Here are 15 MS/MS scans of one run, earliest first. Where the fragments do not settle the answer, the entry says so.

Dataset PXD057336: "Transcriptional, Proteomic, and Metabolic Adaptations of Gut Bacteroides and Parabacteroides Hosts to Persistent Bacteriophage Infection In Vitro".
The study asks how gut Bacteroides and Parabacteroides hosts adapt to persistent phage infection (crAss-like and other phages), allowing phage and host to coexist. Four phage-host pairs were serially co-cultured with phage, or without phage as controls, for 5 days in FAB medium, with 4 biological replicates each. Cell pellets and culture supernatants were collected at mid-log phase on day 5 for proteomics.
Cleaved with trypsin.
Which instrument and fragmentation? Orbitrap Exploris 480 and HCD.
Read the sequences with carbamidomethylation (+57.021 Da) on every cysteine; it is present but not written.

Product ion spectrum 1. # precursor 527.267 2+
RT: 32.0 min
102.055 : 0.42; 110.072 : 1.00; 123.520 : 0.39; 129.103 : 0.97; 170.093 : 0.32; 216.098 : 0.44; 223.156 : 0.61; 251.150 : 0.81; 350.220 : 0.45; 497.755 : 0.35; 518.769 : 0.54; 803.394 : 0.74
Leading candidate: no confident match
Observed mass: 1052.519 Da

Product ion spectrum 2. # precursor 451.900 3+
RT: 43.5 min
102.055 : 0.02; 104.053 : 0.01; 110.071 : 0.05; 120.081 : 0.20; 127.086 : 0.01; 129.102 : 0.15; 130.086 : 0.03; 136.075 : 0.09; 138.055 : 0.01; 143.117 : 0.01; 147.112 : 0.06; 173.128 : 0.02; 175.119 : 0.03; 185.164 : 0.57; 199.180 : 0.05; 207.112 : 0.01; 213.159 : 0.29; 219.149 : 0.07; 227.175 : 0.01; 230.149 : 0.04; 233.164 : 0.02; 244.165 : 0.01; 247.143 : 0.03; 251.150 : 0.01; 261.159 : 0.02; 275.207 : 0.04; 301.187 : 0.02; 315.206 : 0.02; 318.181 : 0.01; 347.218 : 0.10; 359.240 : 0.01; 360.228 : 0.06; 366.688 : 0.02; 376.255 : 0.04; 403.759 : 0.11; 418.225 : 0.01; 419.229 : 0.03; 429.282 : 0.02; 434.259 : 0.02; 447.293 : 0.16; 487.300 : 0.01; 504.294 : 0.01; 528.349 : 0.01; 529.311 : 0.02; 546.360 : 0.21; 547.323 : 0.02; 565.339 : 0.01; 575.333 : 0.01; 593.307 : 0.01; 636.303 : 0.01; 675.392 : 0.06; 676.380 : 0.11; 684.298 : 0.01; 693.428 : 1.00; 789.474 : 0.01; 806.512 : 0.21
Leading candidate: not identified
Observed mass: 1352.678 Da

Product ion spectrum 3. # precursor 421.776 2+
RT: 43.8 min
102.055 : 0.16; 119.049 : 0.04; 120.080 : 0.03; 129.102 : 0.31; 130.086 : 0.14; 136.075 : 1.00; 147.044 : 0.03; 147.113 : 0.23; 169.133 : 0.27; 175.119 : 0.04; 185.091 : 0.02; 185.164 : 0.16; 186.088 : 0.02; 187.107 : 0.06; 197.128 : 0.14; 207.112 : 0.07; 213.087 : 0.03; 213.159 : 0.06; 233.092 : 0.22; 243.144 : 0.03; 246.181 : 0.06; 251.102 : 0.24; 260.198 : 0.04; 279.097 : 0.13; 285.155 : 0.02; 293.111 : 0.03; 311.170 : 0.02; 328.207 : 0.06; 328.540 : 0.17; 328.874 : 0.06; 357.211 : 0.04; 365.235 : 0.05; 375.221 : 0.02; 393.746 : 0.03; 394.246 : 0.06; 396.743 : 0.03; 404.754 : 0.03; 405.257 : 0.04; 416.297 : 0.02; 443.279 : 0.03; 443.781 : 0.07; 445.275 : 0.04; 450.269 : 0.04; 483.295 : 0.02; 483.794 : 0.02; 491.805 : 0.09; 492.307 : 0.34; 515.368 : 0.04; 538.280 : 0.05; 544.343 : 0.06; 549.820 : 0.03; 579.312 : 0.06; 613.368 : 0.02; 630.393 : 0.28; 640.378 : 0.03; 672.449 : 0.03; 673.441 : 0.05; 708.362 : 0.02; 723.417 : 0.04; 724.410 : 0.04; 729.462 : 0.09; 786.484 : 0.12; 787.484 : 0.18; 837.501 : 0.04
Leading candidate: IVDRIVK - low; else IVDVLKR - very low
More than one sequence is compatible with the scan.
Observed mass: 841.537 Da
Ion assignments for the first candidate:
y1 +K: 147.113
y2 +V: 246.181
y4 +RI: 515.368
y5 +D: 630.393
y6 +V: 729.462
y6++: 365.235
b2 +IV: 213.159
y1-H2O: 129.102
y1-NH3: 130.086
y5-NH3: 613.368
a2: 185.164

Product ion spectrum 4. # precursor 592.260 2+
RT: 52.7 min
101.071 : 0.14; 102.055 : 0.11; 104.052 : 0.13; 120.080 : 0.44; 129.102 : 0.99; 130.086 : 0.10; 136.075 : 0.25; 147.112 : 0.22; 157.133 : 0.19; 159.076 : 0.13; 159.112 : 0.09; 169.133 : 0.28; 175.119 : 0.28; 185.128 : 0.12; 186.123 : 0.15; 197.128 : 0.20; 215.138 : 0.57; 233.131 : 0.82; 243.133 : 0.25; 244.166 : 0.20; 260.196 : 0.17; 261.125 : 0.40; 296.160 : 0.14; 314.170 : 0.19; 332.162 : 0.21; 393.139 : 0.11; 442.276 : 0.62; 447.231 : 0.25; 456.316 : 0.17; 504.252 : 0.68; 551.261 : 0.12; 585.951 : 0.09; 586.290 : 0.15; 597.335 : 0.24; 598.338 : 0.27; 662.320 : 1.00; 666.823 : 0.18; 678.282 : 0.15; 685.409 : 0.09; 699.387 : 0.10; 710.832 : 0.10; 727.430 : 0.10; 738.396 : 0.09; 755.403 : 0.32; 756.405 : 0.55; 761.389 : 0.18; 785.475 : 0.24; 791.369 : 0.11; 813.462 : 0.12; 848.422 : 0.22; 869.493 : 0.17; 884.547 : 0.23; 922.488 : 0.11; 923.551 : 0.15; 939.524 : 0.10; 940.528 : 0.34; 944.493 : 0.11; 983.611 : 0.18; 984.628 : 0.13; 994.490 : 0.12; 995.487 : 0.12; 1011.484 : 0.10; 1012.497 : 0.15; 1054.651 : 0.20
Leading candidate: unidentified
Observed mass: 1182.505 Da
Some peaks fit a peptide that may have been co-isolated: M[Oxidation]LAGKPYFSVASGGGTGR (3+, m/z 591.30): y1 175.119, b2 261.125, b3 332.162, y5 447.231, y6 504.252, y8 662.320, y9 761.389, y10 848.422, y11 995.487

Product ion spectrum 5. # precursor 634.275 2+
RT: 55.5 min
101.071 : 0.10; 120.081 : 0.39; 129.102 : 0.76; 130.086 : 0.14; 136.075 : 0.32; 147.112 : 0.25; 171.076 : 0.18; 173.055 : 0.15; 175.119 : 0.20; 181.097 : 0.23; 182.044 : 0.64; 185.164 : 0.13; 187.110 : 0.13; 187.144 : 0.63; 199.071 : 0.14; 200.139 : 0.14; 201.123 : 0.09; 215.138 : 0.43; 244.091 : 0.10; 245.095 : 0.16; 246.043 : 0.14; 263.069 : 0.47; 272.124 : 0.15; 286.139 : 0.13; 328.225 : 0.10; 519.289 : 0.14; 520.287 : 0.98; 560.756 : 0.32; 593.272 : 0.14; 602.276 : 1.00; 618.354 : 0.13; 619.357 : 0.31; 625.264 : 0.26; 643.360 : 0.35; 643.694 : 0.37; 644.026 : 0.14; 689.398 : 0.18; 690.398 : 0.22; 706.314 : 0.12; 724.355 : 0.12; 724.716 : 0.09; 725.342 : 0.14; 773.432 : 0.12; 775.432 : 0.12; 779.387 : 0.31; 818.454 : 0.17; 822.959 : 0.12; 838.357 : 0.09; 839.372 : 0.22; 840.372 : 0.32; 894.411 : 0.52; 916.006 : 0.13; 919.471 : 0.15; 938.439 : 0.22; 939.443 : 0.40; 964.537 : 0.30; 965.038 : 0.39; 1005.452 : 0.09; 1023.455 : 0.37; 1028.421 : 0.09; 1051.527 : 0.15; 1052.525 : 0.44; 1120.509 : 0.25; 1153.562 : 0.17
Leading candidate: none found
Observed mass: 1266.535 Da

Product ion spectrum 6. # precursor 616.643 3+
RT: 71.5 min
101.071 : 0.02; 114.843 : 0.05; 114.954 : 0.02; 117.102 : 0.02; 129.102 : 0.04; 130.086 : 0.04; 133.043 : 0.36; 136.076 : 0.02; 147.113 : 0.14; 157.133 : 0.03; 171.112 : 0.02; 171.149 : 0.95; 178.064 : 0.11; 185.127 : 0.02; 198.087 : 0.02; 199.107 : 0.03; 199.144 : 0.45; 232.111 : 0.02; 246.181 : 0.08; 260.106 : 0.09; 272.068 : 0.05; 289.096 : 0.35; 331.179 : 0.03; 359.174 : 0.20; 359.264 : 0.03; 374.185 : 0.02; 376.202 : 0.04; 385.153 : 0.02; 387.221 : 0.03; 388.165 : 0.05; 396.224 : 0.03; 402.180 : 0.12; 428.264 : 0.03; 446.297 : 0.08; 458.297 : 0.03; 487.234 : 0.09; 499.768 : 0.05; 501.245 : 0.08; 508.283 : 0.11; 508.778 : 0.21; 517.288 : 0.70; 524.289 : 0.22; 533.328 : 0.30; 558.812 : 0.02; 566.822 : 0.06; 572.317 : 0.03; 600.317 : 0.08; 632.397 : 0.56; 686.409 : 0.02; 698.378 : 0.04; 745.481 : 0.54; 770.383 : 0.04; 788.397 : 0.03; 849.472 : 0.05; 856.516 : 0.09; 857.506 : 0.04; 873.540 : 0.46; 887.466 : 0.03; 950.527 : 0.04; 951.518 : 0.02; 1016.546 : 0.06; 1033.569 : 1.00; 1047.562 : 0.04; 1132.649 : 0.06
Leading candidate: no peptide assigned
Observed mass: 1846.907 Da
Some peaks fit a peptide that may have been co-isolated: VVCQIVSSLVK (2+, m/z 616.36): y1 147.113, b2 199.144, y2 246.181, b3 359.174, y3 359.264, y4 446.297, b4 487.234, y5 533.328, b5 600.317, y6 632.397, y7 745.481, y8 873.540, y9 1033.569

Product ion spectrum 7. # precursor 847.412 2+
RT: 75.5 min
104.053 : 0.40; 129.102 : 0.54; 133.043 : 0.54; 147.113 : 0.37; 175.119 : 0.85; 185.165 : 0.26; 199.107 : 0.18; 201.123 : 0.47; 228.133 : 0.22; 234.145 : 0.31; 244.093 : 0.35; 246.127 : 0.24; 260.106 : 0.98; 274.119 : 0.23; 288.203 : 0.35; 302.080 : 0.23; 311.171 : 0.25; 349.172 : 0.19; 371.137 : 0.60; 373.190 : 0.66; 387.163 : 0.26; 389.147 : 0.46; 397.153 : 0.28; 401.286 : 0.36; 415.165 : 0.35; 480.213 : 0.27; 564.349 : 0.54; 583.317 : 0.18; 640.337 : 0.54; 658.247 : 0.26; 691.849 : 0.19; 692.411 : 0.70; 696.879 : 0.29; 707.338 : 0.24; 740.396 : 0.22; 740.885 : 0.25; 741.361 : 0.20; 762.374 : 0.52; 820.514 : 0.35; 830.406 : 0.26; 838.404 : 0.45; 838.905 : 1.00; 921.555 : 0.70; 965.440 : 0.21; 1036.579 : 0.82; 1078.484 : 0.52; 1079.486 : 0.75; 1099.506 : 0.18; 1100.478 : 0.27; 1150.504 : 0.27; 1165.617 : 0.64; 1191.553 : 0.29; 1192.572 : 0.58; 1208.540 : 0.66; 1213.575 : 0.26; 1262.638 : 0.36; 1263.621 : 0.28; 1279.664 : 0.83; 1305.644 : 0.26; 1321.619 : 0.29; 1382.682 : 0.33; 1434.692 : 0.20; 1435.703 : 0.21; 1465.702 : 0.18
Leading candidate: MQLIGNNQGMMSELK - low
Observed mass: 1692.809 Da
Ion assignments:
y1 +K: 147.113
y11: 1208.540
y12 +I: 1321.619
y13 +L: 1434.692
b2 +MQ: 260.106
b3 +L: 373.190
y1-H2O: 129.102
prec-H2O++: 838.404
imm(M): 104.053
y13 isotope: 1435.703

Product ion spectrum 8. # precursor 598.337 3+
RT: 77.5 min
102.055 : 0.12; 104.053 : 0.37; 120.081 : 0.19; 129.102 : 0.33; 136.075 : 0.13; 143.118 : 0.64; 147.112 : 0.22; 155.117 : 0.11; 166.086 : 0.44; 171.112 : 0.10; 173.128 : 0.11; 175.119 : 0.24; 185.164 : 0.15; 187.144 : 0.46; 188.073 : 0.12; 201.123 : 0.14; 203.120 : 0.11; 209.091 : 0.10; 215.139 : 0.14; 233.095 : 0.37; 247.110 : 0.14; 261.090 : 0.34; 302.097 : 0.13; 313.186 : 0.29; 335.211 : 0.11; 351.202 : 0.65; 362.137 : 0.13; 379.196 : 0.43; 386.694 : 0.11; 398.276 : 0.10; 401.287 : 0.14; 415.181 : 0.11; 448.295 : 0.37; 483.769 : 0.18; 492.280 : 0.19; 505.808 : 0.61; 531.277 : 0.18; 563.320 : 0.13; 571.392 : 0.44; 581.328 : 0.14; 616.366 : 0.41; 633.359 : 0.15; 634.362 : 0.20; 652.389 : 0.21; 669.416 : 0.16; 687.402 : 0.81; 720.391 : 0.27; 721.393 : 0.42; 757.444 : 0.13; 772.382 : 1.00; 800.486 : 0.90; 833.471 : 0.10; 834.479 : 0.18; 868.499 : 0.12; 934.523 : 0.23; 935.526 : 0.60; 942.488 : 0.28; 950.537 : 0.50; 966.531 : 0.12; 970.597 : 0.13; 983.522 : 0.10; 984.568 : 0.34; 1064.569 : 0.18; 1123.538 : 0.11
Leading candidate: unidentified
Observed mass: 1791.989 Da

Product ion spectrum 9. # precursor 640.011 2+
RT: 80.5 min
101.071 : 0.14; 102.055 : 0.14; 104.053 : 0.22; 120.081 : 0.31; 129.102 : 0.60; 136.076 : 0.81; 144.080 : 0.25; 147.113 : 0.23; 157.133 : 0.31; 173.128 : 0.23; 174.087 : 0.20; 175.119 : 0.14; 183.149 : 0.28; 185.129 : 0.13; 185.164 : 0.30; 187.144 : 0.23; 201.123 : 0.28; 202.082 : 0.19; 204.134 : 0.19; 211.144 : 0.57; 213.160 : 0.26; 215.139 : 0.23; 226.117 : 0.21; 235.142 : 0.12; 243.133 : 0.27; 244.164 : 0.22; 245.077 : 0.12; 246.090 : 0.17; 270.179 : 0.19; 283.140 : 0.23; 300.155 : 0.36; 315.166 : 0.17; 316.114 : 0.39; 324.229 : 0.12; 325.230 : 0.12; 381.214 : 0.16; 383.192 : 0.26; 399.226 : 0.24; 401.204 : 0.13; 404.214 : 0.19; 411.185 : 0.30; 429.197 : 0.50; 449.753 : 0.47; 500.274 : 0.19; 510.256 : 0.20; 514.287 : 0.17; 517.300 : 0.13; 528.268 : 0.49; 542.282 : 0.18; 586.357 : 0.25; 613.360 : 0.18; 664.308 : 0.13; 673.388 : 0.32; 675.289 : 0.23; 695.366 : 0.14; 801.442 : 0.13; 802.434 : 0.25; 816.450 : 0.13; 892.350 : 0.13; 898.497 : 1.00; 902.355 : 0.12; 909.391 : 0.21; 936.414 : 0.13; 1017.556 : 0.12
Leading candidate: unidentified
Observed mass: 1278.007 Da
Some peaks fit a peptide that may have been co-isolated: MNPGQFYALPQSPQTLK (3+, m/z 640.66): y1 147.113, b2 246.090, y5 586.357, y6 673.388, b6 675.289, y7 801.442, y8 898.497, b8 909.391

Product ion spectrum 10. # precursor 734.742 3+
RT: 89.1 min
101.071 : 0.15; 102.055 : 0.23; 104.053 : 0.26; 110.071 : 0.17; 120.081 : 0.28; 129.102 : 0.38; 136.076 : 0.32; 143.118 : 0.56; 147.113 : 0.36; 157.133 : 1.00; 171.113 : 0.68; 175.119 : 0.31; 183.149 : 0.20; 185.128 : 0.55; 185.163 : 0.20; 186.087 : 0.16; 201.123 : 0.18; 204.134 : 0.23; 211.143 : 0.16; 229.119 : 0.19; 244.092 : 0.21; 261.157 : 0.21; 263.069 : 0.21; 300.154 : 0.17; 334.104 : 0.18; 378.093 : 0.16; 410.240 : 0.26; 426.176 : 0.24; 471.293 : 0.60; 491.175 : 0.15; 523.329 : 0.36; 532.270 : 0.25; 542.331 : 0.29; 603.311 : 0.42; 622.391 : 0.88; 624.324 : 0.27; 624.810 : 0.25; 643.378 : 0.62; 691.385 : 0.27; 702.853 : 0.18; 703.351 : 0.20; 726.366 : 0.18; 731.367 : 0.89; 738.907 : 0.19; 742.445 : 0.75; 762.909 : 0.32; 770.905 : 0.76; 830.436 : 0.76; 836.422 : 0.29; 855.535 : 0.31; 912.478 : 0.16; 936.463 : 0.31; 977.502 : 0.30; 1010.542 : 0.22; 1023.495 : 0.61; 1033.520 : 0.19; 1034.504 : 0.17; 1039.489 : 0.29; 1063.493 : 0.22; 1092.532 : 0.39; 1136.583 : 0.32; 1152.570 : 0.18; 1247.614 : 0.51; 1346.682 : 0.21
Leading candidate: unknown
Observed mass: 2201.204 Da
Some peaks fit a peptide that may have been co-isolated: AIEEYKEGLVDVIVTAPINK (3+, m/z 734.41): y1 147.113, b2 185.128, y2 261.157, y4 471.293, y5 542.331, y6 643.378, y7 742.445, y8 855.535, b9 1033.520, b11 1247.614, b12 1346.682

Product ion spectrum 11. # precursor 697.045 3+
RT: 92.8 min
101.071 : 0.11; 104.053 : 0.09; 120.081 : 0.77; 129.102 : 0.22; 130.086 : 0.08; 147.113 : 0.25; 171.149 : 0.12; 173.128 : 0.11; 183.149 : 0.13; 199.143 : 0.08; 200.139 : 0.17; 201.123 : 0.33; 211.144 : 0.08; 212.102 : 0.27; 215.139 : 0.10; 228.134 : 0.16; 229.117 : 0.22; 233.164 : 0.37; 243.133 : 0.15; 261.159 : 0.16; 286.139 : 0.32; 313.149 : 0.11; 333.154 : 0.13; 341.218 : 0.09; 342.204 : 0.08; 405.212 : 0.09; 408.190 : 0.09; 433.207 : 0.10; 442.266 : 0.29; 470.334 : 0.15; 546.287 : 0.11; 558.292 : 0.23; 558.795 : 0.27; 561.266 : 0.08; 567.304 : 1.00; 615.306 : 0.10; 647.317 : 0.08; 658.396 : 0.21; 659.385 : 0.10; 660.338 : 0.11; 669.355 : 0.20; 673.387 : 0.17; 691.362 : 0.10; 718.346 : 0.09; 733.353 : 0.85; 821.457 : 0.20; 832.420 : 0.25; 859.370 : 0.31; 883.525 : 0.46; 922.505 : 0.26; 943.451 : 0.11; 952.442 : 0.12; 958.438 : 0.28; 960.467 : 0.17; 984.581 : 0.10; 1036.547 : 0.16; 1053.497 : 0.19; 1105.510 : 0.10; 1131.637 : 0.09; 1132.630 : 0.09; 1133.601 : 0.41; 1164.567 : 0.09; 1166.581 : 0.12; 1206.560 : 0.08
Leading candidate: unknown
Observed mass: 2088.113 Da
Some peaks fit a peptide that may have been co-isolated: DLGFQVPDINM[Oxidation]K (2+, m/z 696.85): y1 147.113, b2 229.117, b3 286.139, y3 408.190, b4 433.207, b5 561.266, b6 660.338, y6 733.353, y7 832.420, y10 1164.567

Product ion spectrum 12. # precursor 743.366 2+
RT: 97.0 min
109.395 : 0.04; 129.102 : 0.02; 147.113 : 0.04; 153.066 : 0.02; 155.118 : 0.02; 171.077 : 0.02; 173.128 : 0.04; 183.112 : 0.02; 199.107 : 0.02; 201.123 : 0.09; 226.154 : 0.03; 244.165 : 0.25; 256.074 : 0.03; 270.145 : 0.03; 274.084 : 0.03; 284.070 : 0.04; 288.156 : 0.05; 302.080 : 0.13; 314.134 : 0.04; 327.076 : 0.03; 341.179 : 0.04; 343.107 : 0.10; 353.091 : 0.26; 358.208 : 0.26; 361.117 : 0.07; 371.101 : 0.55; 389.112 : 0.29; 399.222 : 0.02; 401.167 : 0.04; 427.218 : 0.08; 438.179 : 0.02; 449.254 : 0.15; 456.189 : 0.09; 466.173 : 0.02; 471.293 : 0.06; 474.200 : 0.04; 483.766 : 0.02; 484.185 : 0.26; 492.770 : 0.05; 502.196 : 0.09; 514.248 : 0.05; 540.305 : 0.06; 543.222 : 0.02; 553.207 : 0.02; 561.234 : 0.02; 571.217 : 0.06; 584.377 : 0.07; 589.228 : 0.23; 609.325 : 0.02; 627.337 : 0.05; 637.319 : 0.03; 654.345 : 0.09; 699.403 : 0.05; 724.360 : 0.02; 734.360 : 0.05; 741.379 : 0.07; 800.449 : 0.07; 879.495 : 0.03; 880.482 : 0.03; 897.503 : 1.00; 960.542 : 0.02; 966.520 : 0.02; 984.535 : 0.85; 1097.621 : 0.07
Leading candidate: unknown
Observed mass: 1484.717 Da

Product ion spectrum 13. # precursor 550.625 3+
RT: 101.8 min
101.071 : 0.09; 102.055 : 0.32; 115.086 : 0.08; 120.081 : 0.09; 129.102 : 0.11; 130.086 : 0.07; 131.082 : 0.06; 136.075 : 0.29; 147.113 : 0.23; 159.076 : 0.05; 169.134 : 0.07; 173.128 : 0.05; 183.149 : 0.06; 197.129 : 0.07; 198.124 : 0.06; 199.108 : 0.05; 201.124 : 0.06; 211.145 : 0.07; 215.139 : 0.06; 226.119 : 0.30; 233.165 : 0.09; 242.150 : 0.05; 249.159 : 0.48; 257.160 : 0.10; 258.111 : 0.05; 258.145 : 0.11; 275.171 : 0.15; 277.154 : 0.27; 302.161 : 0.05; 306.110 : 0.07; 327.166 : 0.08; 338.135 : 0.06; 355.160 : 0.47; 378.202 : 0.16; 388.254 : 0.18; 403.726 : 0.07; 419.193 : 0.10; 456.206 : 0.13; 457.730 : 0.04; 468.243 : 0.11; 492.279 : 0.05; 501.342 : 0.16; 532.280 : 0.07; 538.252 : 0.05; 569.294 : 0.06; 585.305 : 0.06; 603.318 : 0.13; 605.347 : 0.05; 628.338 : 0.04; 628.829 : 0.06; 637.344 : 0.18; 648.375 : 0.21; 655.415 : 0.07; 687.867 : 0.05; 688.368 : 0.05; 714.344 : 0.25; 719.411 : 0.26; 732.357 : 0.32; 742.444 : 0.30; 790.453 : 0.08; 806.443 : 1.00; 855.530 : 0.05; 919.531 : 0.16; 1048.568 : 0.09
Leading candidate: TPDYIPNISPYIQK picked at isotope +1 - fairly high
Formula: C77H117N17O23 | Observed mass: 1648.853 Da (M+1 peak) | Order taken from the database: T1-P2, D3-S9, P10-Y11
Ion assignments:
y1 +K: 147.113
y2 +Q: 275.171
y3 +I: 388.254
y5 +PY: 648.375
b2 +TP: 199.108
y1-H2O: 129.102
y1-NH3: 130.086
y2-H2O: 257.160
y2-NH3: 258.145
imm(Q): 101.071
imm(Y): 136.075
Another precursor seems to contribute: LYTPQEISAM[Oxidation]ILQK (3+, m/z 550.96): b2 277.154, b3 378.202, y4 501.342, y6 719.411, b6 732.357, y7 806.443, y8 919.531, y9 1048.568

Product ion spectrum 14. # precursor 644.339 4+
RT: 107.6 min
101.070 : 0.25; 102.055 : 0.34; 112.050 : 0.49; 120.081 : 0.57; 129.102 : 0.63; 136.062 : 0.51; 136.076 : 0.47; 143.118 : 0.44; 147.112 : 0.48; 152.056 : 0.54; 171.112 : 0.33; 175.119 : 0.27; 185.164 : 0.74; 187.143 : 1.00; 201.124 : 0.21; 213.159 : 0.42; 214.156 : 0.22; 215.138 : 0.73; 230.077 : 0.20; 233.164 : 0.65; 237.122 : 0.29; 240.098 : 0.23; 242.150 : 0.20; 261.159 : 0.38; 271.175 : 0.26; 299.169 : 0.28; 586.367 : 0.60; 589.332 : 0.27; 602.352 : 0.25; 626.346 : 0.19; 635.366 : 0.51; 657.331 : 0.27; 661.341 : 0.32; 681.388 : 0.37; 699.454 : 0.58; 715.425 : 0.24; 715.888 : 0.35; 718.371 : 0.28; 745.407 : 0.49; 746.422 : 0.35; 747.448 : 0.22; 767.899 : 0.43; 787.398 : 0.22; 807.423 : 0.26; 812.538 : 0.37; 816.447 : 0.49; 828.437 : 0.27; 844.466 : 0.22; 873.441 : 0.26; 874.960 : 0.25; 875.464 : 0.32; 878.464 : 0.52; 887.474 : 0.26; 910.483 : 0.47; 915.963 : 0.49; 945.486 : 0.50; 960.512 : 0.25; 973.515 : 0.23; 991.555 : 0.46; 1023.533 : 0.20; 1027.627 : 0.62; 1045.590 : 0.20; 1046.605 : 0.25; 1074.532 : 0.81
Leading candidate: none found
Observed mass: 2573.327 Da

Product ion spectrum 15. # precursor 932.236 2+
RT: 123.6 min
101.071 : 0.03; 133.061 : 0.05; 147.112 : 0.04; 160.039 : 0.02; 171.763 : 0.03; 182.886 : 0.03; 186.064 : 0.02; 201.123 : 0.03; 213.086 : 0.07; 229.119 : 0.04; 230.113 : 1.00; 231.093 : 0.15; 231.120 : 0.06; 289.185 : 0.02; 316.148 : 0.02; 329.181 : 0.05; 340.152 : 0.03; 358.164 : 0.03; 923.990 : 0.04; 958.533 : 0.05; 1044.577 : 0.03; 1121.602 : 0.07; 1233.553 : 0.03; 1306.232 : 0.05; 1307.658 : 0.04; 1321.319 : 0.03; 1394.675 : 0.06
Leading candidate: no reliable match
Observed mass: 1862.457 Da